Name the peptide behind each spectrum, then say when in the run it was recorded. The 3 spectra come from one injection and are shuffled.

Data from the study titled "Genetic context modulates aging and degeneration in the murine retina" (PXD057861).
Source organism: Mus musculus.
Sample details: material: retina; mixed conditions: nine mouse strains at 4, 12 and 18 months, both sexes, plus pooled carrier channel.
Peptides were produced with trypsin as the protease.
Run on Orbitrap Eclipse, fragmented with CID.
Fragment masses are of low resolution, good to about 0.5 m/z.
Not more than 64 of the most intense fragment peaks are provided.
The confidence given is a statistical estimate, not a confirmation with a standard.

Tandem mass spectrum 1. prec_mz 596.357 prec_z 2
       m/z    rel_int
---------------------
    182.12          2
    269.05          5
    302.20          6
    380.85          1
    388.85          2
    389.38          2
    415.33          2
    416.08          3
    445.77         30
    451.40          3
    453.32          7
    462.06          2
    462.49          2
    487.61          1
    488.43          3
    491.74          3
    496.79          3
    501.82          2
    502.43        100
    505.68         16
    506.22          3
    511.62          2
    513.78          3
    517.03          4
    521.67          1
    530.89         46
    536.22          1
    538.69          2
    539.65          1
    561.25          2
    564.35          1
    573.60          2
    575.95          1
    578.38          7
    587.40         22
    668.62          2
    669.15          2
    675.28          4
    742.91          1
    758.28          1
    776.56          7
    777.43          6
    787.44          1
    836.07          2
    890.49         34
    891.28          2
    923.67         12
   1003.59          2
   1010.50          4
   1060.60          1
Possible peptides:
- (tmtpro)-WNTALIGL, probability 0.99
Marked peaks: y3 302.20, b4 777.43, b5 890.49, b6 1003.59, b7 1060.60
RT: 130.5 min

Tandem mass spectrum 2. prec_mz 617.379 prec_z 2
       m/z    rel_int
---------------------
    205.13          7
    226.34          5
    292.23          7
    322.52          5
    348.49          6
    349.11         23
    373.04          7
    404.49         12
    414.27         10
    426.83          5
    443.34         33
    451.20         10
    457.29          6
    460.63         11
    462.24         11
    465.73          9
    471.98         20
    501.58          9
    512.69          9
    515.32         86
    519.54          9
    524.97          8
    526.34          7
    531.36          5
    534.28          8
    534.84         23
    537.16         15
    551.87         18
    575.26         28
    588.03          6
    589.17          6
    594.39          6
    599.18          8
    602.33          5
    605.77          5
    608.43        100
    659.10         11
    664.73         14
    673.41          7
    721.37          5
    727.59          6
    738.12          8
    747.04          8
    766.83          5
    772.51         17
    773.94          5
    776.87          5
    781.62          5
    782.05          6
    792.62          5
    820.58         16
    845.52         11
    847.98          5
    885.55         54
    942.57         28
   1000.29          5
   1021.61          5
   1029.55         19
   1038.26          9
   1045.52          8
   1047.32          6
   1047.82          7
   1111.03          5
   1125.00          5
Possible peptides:
- (tmtpro)-VVGVLLGSW, probability 0.99
Marked peaks: y1 205.13, y3 349.11, y4 462.24, y5 575.26, precursor-H2O^2+ 608.43, b5 772.51, b6 885.55, b7 942.57, b8 1029.55
RT: 148.4 min

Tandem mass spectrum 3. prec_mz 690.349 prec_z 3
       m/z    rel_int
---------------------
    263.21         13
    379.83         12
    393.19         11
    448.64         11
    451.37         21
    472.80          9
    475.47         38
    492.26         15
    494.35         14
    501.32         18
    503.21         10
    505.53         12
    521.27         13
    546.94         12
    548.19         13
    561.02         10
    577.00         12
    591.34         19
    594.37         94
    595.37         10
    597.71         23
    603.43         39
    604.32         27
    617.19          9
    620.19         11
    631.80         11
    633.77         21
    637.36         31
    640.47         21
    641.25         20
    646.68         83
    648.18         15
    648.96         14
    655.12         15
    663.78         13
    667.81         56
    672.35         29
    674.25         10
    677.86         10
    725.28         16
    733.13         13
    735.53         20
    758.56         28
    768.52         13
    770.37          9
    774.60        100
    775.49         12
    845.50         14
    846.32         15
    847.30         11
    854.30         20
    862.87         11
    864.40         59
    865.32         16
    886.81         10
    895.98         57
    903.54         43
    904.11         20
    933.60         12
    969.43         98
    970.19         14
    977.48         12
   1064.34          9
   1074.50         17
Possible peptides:
- (tmtpro)-GLPWSC(cam)SIEDVQNFL, probability 0.99
Marked peaks: y3 393.19, b2 475.47, y4 521.27, b7^2+ 546.94, b8-H2O^2+ 594.37, b8^2+ 603.43, b9^2+ 667.81, y6 735.53, b4 758.56, b5 845.50, y7 864.40, y7 13C 865.32, b13^2+ 895.98, b14^2+ 969.43, y8 977.48
RT: 151.6 min